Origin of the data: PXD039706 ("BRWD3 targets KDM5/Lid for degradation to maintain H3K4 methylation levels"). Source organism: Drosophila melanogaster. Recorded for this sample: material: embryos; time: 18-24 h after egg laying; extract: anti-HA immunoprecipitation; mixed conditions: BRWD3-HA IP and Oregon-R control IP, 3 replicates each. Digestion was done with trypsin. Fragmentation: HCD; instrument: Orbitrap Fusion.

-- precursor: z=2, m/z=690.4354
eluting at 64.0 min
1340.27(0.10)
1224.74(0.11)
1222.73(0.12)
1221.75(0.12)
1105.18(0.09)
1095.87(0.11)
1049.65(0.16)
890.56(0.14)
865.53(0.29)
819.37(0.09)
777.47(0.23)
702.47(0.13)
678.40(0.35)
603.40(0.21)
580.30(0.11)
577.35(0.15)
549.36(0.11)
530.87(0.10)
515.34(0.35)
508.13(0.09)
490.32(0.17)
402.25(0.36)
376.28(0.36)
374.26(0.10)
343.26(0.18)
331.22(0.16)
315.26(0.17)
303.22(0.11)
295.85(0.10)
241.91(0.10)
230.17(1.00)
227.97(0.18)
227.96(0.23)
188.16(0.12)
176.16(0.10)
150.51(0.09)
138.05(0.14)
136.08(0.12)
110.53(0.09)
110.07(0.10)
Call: (+229.16)-TAIYVLNK(+229.16) (prob. 99%)
Formula: C59[13C]8H112N12[15N]2O16 | Matched intensity: 59% | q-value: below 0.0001 | Precursor neutral mass: 1378.856 Da
Annotated peaks: 136.08 immonium Y, 230.17 tag ion, 303.22 a1, 331.22 b1, 374.26 a2, 376.28 y1, 402.25 b2, 490.32 y2, 515.34 b3, 603.40 y3, 678.40 b4, 702.47 y4, 777.47 b5, 865.53 y5, 890.56 b6, 1049.65 y7